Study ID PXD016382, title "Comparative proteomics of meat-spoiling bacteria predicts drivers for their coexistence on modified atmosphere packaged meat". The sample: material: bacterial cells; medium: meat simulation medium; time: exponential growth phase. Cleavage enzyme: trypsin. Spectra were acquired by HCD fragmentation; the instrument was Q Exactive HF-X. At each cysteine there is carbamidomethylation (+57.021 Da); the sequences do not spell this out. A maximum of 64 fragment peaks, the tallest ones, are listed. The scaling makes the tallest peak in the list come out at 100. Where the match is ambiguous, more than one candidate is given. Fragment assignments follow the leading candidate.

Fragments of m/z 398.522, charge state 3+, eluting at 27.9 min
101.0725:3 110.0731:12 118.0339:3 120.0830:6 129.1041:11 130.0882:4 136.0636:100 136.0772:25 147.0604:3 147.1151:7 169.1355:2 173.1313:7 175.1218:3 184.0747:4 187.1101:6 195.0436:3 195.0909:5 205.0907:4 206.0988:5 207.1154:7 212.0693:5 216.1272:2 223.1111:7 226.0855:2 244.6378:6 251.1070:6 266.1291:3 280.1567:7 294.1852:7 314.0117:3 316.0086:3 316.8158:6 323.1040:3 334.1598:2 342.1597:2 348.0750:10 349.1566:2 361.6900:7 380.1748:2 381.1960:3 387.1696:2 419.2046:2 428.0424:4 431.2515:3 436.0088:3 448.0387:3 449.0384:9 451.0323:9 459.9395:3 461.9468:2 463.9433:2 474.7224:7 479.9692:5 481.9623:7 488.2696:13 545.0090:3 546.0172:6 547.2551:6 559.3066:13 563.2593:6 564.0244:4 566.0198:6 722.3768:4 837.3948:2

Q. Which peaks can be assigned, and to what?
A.
  147.1151 y1+
  294.1852 y2+
  216.1272 y3++
  488.2696 y4+
  244.6378 y4++
  559.3066 y5+
  280.1567 y5++
  722.3768 y6+
  361.6900 y6++
  837.3948 y7+
  419.2046 y7++
  129.1041 y1-H2O+
  130.0882 y1-NH3+
  474.7224 y8-NH3++
  212.0693 b2-NH3+
  266.1291 internal AGH
  342.1597 internal GHF
  101.0725 immonium Q
  110.0731 immonium H
  120.0830 immonium F
  136.0772 immonium Y

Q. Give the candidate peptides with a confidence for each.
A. NNQDYAGHFK
Match probability: 99%
Alternative assignments: none close